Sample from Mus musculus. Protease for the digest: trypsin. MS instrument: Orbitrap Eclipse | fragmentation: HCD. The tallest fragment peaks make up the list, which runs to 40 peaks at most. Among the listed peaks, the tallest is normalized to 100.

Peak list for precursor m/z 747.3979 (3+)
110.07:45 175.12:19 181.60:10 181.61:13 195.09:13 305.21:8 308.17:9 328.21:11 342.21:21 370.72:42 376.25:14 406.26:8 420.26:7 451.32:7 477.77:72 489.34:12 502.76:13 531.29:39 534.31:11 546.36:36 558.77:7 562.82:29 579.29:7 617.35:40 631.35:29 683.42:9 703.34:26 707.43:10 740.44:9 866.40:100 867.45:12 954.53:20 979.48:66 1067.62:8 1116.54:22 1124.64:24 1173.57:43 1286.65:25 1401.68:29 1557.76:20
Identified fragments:
175.12,y1 +R
531.29,y4 +NLE
703.34,y6 +GD
866.40,y7 +Y
979.48,y8 +I
1116.54,y9 +H
558.77,y9++
1173.57,y10 +G
1286.65,y11 +L
1401.68,y12 +D
1557.76,y14 +GV
376.25,b1 +[TMTpro]-A
489.34,b2 +L
546.36,b3 +G
683.42,b4 +H
342.21,b4++
740.44,b5 +G
370.72,b5++
420.26,b6++ +V
954.53,b7 +D
477.77,b7++
1067.62,b8 +L
534.31,b8++
1124.64,b9 +G
562.82,b9++
631.35,b10++ +H
195.09,int(GH)
308.17,int(LGH)
110.07,Imm-H
305.21,intact tag
Shortlist:
  [TMTpro]-ALGHGVDLGHIYGDNLER (confidence 0.99)
Calculated mass: 2239.1670 Da; Precursor mass error: +2.2 ppm; Bonds covered: 14 of 17; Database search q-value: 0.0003; Source protein: Prostaglandin G/H synthase 1 (Ptgs1, P22437); Taxon: Mus musculus; Neutral mass: 2239.172 Da; Order taken from the database: G13-D14, N15-E17